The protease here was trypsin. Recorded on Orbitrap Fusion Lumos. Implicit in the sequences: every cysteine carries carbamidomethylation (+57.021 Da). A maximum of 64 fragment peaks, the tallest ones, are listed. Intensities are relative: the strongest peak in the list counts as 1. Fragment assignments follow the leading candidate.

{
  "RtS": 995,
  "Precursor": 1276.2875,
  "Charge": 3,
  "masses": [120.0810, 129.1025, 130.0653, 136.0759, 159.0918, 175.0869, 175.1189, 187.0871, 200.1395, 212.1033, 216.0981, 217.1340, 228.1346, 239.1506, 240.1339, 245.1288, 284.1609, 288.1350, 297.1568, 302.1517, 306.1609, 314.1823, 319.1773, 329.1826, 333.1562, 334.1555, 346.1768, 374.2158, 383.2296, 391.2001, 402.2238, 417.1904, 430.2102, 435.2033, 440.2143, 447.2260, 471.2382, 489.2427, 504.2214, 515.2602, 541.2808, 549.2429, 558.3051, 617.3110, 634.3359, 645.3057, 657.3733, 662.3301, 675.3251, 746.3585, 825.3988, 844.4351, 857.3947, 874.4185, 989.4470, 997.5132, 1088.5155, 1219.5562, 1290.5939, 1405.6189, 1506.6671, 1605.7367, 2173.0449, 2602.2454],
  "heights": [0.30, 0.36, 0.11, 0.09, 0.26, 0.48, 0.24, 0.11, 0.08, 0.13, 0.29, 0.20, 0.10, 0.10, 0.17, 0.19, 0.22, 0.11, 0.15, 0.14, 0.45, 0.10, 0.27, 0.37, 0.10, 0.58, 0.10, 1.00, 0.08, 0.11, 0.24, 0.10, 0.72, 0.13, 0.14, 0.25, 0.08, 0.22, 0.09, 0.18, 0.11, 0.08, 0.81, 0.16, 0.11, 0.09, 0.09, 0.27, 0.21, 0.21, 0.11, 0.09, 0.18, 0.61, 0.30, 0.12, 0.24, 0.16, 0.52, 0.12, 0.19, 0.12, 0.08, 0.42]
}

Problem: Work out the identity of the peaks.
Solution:
175.1189	y1 +R
374.2158	y3 +AQ
489.2427	y4 +D
675.3251	y5 +W
746.3585	y6 +A
874.4185	y7 +Q
989.4470	y8 +D
1088.5155	y9 +V
1219.5562	y10 +M
1290.5939	y11 +A
1405.6189	y12 +D
1506.6671	y13 +T
1605.7367	y14 +V
2173.0449	y19
2602.2454	y23
334.1555	b2 +FW
435.2033	b3 +T
549.2429	b4 +N
662.3301	b5 +L
825.3988	b6 +Y
997.5132	b17 2+
857.3947	y7-NH3
417.1904	b3-H2O
645.3057	b5-NH3
306.1609	a2
634.3359	a5
200.1395	NL-CO internal
212.1033	PN internal
216.0981	TN internal
217.1340	PF-CO internal
228.1346	NL internal
245.1288	PF internal
288.1350	WT internal
302.1517	PFG internal
314.1823	GQK internal
329.1826	TNL internal
333.1562	FGQ internal
391.2001	NLY internal
430.2102	PFGQ internal
440.2143	PNID internal
515.2602	WTNL internal
558.3051	PFGQK internal
120.0810	F immonium
136.0759	Y immonium
159.0918	W immonium

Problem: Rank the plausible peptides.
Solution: FWTNLYSLTVPFGQKPNIDVTDAMVDQAWDAQR
Confidence: 99%

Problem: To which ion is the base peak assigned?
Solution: m/z 374.2158 = y3; the last 3 residues (AQR), charge 1+.